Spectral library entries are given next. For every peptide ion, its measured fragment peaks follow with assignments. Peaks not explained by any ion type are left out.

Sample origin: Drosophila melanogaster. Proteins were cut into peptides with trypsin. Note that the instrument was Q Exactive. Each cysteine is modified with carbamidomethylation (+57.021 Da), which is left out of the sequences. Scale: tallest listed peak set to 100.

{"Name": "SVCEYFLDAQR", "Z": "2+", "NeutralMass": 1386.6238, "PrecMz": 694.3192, "data": [[120.081,6,"imm F"],[133.043,56,"imm C(cam)"],[136.075,8,"imm Y"],[159.112,100,"a2"],[175.119,16,"y1"],[187.107,29,"b2"],[262.085,25,"CE-CO internal"],[272.069,4,"CE-H2O internal"],[286.152,3,"y2-NH3"],[290.080,54,"CE internal"],[303.176,6,"y2"],[347.137,17,"b3"],[374.214,39,"y3"],[453.143,27,"CEY internal"],[458.171,3,"b4-H2O"],[476.179,7,"b4"],[489.240,33,"y4"],[592.261,7,"y9-H2O(2+)"],[602.325,44,"y5"],[749.392,77,"y6"],[912.455,86,"y7"],[1023.486,7,"y8-H2O"],[1041.497,44,"y8"],[1201.527,50,"y9"]]}
Confidence: 0.99